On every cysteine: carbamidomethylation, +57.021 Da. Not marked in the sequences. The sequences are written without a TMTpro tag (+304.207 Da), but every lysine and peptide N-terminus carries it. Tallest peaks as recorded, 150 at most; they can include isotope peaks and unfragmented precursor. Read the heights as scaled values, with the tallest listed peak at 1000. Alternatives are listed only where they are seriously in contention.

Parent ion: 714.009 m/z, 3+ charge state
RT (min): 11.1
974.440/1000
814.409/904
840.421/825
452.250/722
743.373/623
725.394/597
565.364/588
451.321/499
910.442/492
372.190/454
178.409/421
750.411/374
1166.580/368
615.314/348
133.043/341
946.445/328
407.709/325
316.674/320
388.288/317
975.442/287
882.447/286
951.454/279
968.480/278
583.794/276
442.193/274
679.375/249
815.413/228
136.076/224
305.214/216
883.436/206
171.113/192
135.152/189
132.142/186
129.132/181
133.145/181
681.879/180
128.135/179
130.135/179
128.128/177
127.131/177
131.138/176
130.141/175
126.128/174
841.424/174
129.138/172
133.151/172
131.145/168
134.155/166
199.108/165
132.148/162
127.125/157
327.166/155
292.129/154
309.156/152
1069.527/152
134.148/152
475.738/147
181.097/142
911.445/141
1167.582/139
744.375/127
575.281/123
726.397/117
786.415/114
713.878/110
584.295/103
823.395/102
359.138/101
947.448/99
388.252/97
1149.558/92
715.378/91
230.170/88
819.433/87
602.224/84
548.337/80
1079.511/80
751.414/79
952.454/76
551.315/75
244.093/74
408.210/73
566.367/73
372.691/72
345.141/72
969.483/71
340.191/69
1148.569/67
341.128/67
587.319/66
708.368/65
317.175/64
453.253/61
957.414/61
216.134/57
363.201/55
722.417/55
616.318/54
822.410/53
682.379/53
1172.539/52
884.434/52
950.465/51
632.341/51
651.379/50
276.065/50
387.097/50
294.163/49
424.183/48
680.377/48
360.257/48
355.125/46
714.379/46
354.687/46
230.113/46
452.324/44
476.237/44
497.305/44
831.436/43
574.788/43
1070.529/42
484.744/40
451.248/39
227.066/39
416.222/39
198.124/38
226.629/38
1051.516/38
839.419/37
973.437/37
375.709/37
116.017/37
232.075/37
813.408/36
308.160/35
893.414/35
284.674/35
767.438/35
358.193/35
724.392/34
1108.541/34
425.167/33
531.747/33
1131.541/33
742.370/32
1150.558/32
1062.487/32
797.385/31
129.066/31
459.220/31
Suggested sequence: M(ox)YQACPTQDCNK
Confidence: 99%
PTMs: oxidation on M1
Elemental formula: C76[13C]14H144N20[15N]4O29S3
Matched intensity: 79%
From protein: Replication protein A 70 kDa DNA-binding subunit (RPA1, P27694)
Position in protein: 477-488
Species: Homo sapiens
Specificity: one end was not made by the enzyme
Order taken from the database: none
Matched peaks: reporter (126.128) | reporter (127.125) | reporter (127.131) | reporter (128.128) | reporter (128.135) | reporter (129.132) | reporter (129.138) | reporter (130.135) | reporter (130.141) | reporter (131.138) | reporter (131.145) | reporter (132.142) | reporter (132.148) | imm(C(cam)) (133.043) | reporter (133.145) | reporter (133.151) | reporter (134.148) | reporter (134.155) | reporter (135.152) | imm(Y) (136.076) | PT-CO internal (171.113) | PT-H2O internal (181.097) | PT internal (199.108) | TQ internal (230.113) | AC internal (232.075) | QD internal (244.093) | DC internal (276.065) | YQ internal (292.129) | cleaved tag (305.214) | PTQ-H2O internal (309.156) | PTQ internal (327.166) | CPT-H2O internal (341.128) | TQD internal (345.141) | y3-NH3²⁺ (354.687) | CPT internal (359.138) | y3²⁺ (363.201) | PTQD internal (442.193) | y1 (451.321) | b1 (452.250) | y1 iso1 (452.324) | b1 iso1 (453.253) | y5-H2O²⁺ (475.738) | y5-H2O²⁺ iso1 (476.237) | y5²⁺ (484.744) | y2-NH3 (548.337) | b2-CH4SO (551.315) | y2 (565.364) | y2 iso1 (566.367) | y7-H2O²⁺ (574.788) | y7-NH3²⁺ (575.281) | y7²⁺ (583.794) | y7²⁺ iso1 (584.295) | a2 (587.319) | PTQDC internal (602.224) | b2 (615.314) | b2 iso1 (616.318) | b3-CH4SO (679.375) | b3-CH4SO iso1 (680.377) | y3-NH3 (708.368) | y3 (725.394) | y3 iso1 (726.397) | b3 (743.373) | b3 iso1 (744.375) | b4-CH4SO (750.411) | b4-CH4SO iso1 (751.414) | a4 (786.415) | b4-NH3 (797.385) | b4 (814.409) | b4 iso1 (815.413) | y4-H2O (822.410) | y4-NH3 (823.395) | y4 (840.421) | y4 iso1 (841.424) | b5-CH4SO (910.442) | b5-CH4SO iso1 (911.445) | a5 (946.445) | a5 iso1 (947.448) | y5-H2O (950.465) | y5-NH3 (951.454) | y5-NH3 iso1 (952.454) | b5-NH3 (957.414) | y5 (968.480) | y5 iso1 (969.483) | b5 (974.440) | b5 iso1 (975.442) | y6-H2O (1051.516) | y6 (1069.527) | y6 iso1 (1070.529) | b7-CH4SO (1108.541) | y7-H2O (1148.569) | y7-NH3 (1149.558) | y7-NH3 iso1 (1150.558) | y7 (1166.580) | y7 iso1 (1167.582) | b7 (1172.539)

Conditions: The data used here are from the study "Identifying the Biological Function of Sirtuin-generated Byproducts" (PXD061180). This sample is of Homo sapiens origin. Conditions of this sample: strain: HCT116; material: cell lysate; extract: soluble fraction after 48-58 °C heat gradient; multiplexed treatments: water control, O-acetyl-ADP-ribose, ADP-ribose, nicotinamide, NAD, AMP (1 mM each). Digestion enzyme: trypsin. The peptide ions were fragmented by HCD; the mass spectrometer was Orbitrap Fusion Lumos.